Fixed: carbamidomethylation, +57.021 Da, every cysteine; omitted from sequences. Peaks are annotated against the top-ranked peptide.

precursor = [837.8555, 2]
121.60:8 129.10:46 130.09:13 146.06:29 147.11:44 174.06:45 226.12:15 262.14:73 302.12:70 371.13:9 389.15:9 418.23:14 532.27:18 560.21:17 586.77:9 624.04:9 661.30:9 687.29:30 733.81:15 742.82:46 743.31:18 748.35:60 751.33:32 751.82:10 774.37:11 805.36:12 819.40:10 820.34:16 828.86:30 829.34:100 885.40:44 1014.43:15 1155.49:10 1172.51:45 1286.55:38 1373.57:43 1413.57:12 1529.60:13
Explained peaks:
  147.11 y1
  262.14 y2
  418.23 y4
  532.27 y5
  748.35 y7
  885.40 y8
  1172.51 y11
  586.77 y11++
  1286.55 y12
  1373.57 y13
  687.29 y13++
  751.33 y14++
  174.06 b1
  302.12 b2
  389.15 b3
  560.21 b5
  1413.57 b13
  129.10 y1-H2O
  130.09 y1-NH3
  1155.49 y11-NH3
  742.82 y14-NH3++
  371.13 b3-H2O
  146.06 a1
  828.86 prec-H2O++
  829.34 prec-NH3++
Peptide call: (ac)-MQSNGTEHSENGVDK (confidence 0.99)
Molecular formula: C65H103N21O29S | Share of listed intensity explained: 85% | Cleavages seen: 11 of 14 | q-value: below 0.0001 | Source protein: Fascin-like domain-containing protein (100120455, A0A7M7G902) | Protein's organism: Nasonia vitripennis

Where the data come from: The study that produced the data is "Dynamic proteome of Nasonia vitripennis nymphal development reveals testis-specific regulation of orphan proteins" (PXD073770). The material is from Nasonia vitripennis. Digested with trypsin. Spectra were acquired on Q Exactive HF.